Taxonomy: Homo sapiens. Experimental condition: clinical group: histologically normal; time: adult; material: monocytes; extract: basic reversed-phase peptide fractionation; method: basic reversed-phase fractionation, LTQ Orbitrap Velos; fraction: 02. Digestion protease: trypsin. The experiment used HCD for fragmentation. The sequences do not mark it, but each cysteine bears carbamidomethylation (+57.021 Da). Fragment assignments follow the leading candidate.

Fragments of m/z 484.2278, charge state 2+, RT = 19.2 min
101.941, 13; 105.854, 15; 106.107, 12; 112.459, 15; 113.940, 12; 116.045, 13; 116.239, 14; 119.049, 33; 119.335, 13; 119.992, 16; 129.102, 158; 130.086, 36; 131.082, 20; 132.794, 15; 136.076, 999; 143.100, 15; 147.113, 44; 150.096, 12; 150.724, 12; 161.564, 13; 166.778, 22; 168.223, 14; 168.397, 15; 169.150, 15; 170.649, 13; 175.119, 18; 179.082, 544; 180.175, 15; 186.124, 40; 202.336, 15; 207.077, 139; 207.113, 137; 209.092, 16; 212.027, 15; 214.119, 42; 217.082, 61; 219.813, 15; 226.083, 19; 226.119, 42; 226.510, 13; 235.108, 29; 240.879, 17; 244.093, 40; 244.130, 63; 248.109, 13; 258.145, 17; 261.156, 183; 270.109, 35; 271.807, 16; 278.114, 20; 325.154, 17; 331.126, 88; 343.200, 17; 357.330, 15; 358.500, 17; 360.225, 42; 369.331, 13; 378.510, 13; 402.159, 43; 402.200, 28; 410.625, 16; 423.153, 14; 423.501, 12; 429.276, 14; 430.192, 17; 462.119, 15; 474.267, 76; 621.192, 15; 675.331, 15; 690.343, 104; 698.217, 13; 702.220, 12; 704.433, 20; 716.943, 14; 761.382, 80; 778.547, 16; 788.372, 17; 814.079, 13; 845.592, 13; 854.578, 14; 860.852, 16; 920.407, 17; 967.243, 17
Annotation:
ion	m/z
y(1) +K	147.113
y(2) +N	261.156
y(3) +V	360.225
y(4) +N	474.267
y(6) +SE	690.343
y(7) +A	761.382
b(1) +(carb)-Y	207.077
b(2) +A	278.114
y(1)-18	129.102
y(1)-17	130.086
y(2)-17	244.130
y(3)-17	343.200
a(1)	179.082
int NV-28	186.124
int NV	214.119
int SE	217.082
int EN-18	226.083
int EN	244.093
int SEN	331.126
int SENV	430.192
Y immonium	136.076
Peptide: (carb)-YASENVNK
Conf.: 99%
Mods: carbamylation on the N-terminus; Monoisotopic mass: 966.4407 Da; Precursor mass error: +0.4 ppm; Explained intensity: 71%; Bond coverage: 6 of 7; Observed mass: 966.441 Da; Order not fixed by the main ion series: S3-E4